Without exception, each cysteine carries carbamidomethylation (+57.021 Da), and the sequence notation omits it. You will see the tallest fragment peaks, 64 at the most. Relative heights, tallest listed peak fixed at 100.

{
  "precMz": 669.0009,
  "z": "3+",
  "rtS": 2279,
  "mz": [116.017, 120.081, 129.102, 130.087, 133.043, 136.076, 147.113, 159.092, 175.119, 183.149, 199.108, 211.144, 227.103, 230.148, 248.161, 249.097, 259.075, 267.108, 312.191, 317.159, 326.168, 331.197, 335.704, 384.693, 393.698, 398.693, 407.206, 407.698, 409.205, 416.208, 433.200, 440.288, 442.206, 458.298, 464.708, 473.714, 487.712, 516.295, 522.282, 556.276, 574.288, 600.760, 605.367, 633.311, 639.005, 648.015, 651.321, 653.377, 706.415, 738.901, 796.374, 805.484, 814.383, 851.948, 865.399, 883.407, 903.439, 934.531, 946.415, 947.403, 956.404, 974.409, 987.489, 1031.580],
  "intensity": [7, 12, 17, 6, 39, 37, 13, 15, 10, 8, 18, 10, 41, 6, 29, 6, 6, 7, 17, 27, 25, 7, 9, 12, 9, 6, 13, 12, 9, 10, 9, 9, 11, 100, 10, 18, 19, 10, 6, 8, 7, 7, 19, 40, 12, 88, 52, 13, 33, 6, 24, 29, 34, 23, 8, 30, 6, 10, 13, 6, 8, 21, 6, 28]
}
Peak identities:
m/z 120.081: imm(F)
m/z 129.102: y1-18
m/z 130.087: y1-17
m/z 133.043: imm(C(cam))
m/z 136.076: imm(Y)
m/z 147.113: y1
m/z 183.149: int. PL-28
m/z 199.108: int. PE-28
m/z 211.144: int. PL
m/z 227.103: int. PE
m/z 230.148: y2-18
m/z 248.161: y2
m/z 249.097: b2-18
m/z 267.108: b2
m/z 312.191: int. PLT
m/z 317.159: b5-18^2+
m/z 326.168: b5^2+
m/z 398.693: b6-18^2+
m/z 407.698: b6^2+
m/z 440.288: y4-18
m/z 458.298: y4
m/z 487.712: b7^2+
m/z 516.295: y9^2+
m/z 522.282: int. HRLD
m/z 574.288: int. PEVTF
m/z 600.760: b9^2+
m/z 605.367: y5
m/z 633.311: b5-18
m/z 651.321: b5
m/z 706.415: y6
m/z 796.374: b6-18
m/z 805.484: y7
m/z 814.383: b6
m/z 934.531: y8
m/z 956.404: b7-18
m/z 974.409: b7
m/z 1031.580: y9
Candidate sequences: {"EHRLDYCPEVTFPLTK": "99%"}
PTMs: only the fixed ones
Elemental formula: C90H137N23O27S
Monoisotopic mass: 2003.9775 Da
Error: +1.7 ppm
Bonds covered: 11 of 15
Precursor neutral mass: 2003.981 Da
Order not shown by the fragments: E1-H2, R3-D5, P13-L14

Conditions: Sample conditions: run type: standard. Fragmentation used: HCD. No biological sample was used; the peptides were synthesised.